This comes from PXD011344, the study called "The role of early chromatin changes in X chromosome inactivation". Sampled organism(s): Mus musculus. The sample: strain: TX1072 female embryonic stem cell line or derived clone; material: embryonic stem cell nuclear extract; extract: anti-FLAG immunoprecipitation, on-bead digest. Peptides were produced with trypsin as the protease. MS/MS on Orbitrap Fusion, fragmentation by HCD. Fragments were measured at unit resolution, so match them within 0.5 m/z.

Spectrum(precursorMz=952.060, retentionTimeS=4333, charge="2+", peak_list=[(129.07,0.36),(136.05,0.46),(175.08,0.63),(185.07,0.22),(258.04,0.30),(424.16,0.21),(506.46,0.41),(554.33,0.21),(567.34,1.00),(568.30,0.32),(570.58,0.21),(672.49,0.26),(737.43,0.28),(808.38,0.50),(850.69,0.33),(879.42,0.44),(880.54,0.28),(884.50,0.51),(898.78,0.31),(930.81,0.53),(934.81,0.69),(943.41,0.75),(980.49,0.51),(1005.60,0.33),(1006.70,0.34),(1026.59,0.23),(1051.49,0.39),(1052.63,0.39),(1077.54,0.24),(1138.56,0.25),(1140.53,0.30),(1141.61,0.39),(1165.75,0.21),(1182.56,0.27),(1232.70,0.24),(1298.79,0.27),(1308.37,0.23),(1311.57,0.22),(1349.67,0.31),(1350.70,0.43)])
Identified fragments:
175.08  y1
424.16  b5-NH3
554.33  b6
570.58  y10 2+
672.49  y6
943.41  precursor-H2O 2+
1005.60  b10
1026.59  y9
1349.67  y12
Best hit: GGGLRLPLLQPETPVSLR (0.90)
Formula: C85H147N25O24; Matched intensity: 21%; Backbone bonds with an ion: 6 of 17; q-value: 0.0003; Protein's organism: Mus musculus; Observed mass: 1902.105 Da